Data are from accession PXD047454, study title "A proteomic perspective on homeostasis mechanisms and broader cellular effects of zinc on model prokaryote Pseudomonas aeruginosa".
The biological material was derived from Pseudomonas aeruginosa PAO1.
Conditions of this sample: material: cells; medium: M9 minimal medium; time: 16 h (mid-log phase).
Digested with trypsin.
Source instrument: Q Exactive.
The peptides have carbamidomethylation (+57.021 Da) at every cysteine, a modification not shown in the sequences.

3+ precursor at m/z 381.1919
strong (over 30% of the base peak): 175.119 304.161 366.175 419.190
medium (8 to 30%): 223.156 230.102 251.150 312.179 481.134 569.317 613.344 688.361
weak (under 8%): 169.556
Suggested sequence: DLHLPFDER [high]
Modified residues: none; Chemical formula: C51H76N14O16; Calculated mass: 1140.5564 Da; Mass error: -2.2 ppm; Share of listed intensity explained: 78%
Fragment annotation: {"y2": 304.161, "b3": 366.175, "y3": 419.190, "y1": 175.119, "int. LH": 251.150, "int. LH-CO": 223.156}